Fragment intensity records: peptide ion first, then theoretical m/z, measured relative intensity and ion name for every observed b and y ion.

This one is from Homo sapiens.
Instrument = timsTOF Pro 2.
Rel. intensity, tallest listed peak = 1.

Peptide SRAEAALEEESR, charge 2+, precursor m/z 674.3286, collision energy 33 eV
515.257 | 0.31 b5; 520.236 | 0.55 y4; 586.294 | 0.27 b6; 762.363 | 0.67 y6; 828.421 | 1.00 b8; 833.400 | 0.62 y7; 904.437 | 0.36 y8; 1086.506 | 0.46 b10; 1104.517 | 0.26 y10

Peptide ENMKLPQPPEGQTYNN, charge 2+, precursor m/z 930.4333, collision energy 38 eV
410.167 | 1.00 y3; 511.215 | 0.55 y4; 616.312 | 0.42 b5; 696.295 | 0.60 y6; 713.365 | 0.56 b6; 841.424 | 0.72 b7; 922.390 | 0.16 y8; 1019.443 | 0.64 y9; 1244.554 | 0.32 y11; 1357.638 | 0.27 y12

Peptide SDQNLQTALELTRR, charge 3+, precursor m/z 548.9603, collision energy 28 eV
331.125 | 0.18 b3; 394.243 | 0.12 y6++; 429.761 | 0.19 y7++; 432.268 | 0.27 y3; 445.168 | 0.12 b4; 480.285 | 0.48 y8++; 544.315 | 1.00 y9++; 558.252 | 0.21 b5; 600.857 | 0.84 y10++; 657.878 | 0.44 y11++;
674.394 | 0.10 y5; 686.310 | 0.14 b6; 721.907 | 0.29 y12++; 779.421 | 0.19 y13++; 858.516 | 0.19 y7; 959.563 | 0.03 y8; 971.479 | 0.12 b9; 1087.622 | 0.10 y9

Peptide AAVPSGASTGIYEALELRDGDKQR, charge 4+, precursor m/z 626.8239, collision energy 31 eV
431.272 | 0.51 y3; 546.299 | 0.57 y4; 554.293 | 0.68 b7; 615.333 | 0.46 y10++; 650.852 | 1.00 y11++; 715.373 | 0.12 y12++; 742.373 | 0.44 b9; 796.905 | 0.71 y13++; 799.394 | 0.61 b10; 874.449 | 0.68 y7;
881.958 | 0.71 y15++; 932.482 | 0.77 y16++; 975.998 | 0.44 y17++; 1037.508 | 0.49 b21++; 1075.542 | 0.45 b12